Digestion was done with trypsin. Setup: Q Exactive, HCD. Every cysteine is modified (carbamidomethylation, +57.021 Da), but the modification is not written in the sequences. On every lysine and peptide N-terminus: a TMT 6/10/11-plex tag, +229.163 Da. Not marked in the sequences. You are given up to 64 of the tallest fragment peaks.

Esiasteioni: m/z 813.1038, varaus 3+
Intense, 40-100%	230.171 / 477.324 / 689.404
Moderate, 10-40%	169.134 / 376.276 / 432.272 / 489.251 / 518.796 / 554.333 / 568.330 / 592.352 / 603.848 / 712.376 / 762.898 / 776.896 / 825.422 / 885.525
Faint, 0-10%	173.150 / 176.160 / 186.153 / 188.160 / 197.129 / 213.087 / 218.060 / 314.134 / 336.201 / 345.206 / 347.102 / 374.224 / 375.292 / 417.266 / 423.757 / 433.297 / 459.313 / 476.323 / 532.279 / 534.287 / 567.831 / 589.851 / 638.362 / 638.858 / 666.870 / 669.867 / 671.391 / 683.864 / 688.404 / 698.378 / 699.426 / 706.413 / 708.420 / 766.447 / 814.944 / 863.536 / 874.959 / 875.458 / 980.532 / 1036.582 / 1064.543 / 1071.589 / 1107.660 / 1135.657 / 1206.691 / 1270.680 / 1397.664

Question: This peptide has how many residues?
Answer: Peptide length = 16 residues.

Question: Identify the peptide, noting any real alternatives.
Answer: GSDKW(+3.99)VACGEPVPDTK 0.90

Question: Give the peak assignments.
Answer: 477.324 [y2+]; 689.404 [y4+]; 230.171 [intact tag]; 489.251 [b3+]; 518.796 [b5++]; 776.896 [b10++]; 568.330 [b6++]; 885.525 [y6+]; 376.276 [y1+]; 603.848 [b7++]; 169.134 [int PV-CO]; 712.376 [b9++]; 825.422 [b11++]; 592.352 [y3+]; 683.864 [b8++]; 345.206 [y4++]; 213.087 [int PD]; 1036.582 [b5+]; 197.129 [int PV]; 1206.691 [b7+]; 347.102 [int CGE]; 374.224 [b2+]; 671.391 [y4-H2O+]; 336.201 [y4-H2O++]; 875.458 [b12++ 13C]; 459.313 [y2-H2O+]; 1135.657 [b6+]; 1071.589 [y8+]; 1107.660 [a6+]; 423.757 [b4++]; 314.134 [int PDT]; 218.060 [int CG]; 874.959 [b12++]

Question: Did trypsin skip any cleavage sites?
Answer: Count: 1. Location: after K4.

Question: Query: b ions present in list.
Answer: b2, b3, b4, b5, b6, b7, b8, b9, b10, b11 and b12.